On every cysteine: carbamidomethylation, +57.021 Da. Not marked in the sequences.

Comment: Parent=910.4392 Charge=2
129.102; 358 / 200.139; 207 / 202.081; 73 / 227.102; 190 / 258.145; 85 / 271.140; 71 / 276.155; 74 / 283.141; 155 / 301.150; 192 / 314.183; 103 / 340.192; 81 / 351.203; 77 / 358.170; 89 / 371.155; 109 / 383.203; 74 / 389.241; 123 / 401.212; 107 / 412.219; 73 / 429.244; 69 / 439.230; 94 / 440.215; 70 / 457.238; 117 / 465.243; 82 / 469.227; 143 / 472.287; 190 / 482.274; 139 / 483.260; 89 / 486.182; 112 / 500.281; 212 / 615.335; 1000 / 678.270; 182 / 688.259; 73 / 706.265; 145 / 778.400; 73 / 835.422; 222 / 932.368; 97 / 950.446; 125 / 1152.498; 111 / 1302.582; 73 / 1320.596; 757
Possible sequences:
1. AKNSVPASDDGYPEIEK | very high
Fragment ions: 129.102 [y1-H2O] | 200.139 [b2] | 202.081 [int NS] | 227.102 [int PE] | 258.145 [y2-H2O] | 276.155 [y2] | 283.141 [int NSV-H2O] | 301.150 [int NSV] | 314.183 [b3] | 371.155 [int PASD] | 383.203 [b4-H2O] | 389.241 [y3] | 401.212 [b4] | 429.244 [int KNSV] | 469.227 [int PEIE] | 472.287 [a5] | 482.274 [b5-H2O] | 483.260 [b5-NH3] | 486.182 [int PASDD] | 500.281 [b5] | 615.335 [y5] | 778.400 [y6] | 835.422 [y7] | 950.446 [y8] | 1152.498 [y10] | 1302.582 [b13] | 1320.596 [y12]

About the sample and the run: Conditions of this sample: run type: standard. Dissociation method: HCD. Material: synthetic peptides.